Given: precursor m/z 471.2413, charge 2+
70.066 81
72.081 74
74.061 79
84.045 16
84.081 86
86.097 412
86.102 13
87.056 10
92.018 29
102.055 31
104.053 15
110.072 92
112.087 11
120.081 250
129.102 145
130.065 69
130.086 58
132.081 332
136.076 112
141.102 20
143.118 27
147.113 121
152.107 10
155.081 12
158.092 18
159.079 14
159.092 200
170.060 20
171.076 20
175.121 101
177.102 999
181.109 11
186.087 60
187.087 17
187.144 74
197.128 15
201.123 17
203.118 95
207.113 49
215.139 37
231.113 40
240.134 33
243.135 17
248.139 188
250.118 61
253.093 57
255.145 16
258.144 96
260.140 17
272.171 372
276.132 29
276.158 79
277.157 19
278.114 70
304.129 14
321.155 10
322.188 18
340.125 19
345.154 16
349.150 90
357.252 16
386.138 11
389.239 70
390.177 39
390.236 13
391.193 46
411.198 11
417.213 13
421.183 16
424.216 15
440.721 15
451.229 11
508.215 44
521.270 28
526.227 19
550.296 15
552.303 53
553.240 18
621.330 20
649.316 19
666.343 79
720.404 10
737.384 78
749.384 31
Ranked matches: {"(+57.02)-FANYIEK": "90%"}
PTMs: carbamidomethylation on the N-terminus; Mass error: +2.8 ppm; Intensity explained: 58%; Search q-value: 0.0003; Neutral mass: 940.468 Da; Order not shown by the fragments: none
What each peak is: 147.113 y1; 276.158 y2; 389.239 y3; 552.303 y4; 666.343 y5; 737.384 y6; 276.132 b2; 390.177 b3; 553.240 b4; 129.102 y1-H2O; 130.086 y1-NH3; 258.144 y2-H2O; 649.316 y5-NH3; 177.102 a1; 248.139 a2; 158.092 int AN-CO; 186.087 int AN; 215.139 int IE-CO; 243.135 int IE; 250.118 int NY-CO; 277.157 int YI; 278.114 int NY; 349.150 int ANY; 84.045 Imm-E-H2O; 84.081 Imm-K-NH3; 86.097 Imm-L/I; 87.056 Imm-N; 102.055 Imm-E; 120.081 Imm-F; 136.076 Imm-Y

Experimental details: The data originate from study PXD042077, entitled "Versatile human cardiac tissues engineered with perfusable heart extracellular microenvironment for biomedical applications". The origin of the sample is Sus scrofa domesticus. Porcine hearts decellularized and processed to ECM hydrogel; bottom-up proteomics digestion; LC-MS/MS on Q Exactive HF. Protease for the digest: trypsin. Tandem mass spectra were obtained on Q Exactive HF by means of HCD fragmentation.